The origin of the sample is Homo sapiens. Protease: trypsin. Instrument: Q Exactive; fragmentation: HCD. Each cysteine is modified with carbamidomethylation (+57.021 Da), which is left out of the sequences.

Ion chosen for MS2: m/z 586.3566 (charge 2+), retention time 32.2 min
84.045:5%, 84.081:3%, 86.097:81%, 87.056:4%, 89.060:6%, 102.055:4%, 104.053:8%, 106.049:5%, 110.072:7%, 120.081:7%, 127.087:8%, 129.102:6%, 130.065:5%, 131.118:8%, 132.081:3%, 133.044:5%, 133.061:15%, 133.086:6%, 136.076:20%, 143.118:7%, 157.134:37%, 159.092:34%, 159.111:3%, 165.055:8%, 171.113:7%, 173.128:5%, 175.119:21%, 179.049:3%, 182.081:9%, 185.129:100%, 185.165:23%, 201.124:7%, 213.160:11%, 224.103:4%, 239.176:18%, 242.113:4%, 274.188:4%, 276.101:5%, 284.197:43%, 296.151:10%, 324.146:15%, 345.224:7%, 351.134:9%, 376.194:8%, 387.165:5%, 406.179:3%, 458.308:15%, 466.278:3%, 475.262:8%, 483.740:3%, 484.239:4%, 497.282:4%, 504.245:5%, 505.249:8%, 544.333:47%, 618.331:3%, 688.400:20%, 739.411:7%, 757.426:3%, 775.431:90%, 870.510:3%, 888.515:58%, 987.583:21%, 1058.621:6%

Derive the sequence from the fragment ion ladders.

The precursor, m/z 586.3566 with charge state 2+, has neutral mass 1170.699 Da.

We read the y series from the C-terminus, starting from water plus a proton (19.018):
y1 175.119: +156.101 = R
y2 274.188: +99.069 = V
y3 345.224: +71.036 = A
y4 458.308: +113.084 = L/I
y6 688.400: +230.092 = a gap, perhaps E + T, or M + V
y7 775.431: +87.031 = S
y8 888.515: +113.084 = L/I
y9 987.583: +99.068 = V
y10 1058.621: +71.038 = A
MH+ minus the last y ion: 113.08 = L/I

b ladder, read from the N-terminal end, beginning with a proton (1.007):
b2 185.129: +184.122 = a gap, perhaps A + L/I
b3 284.197: +99.068 = V

From these steps alone: LAVLS[230.092]LAVR. Mass does not tell L from I, so L stands for either.

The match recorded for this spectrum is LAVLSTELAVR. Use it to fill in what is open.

TE weighs 230.090, for the gap of 230.092.
Calculated mass 1170.697 Da; observed 1170.699 Da.

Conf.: 99%
What each peak is: b2 (185.129), y7 (775.431), imm. L/I (86.097), y8 (888.515), b3 (284.197), a2 (157.134), int VL-28 (185.165), y1 (175.119), y9 (987.583), y6 (688.400), y4 (458.308), int VL (213.160), int AV-28 (143.118), int AV (171.113), y3 (345.224), int LS (201.124), y10 (1058.621), int LS-28 (173.128), imm. E-18 (84.045), imm. E (102.055), y2 (274.188), y8-18 (870.510), y7-18 (757.426)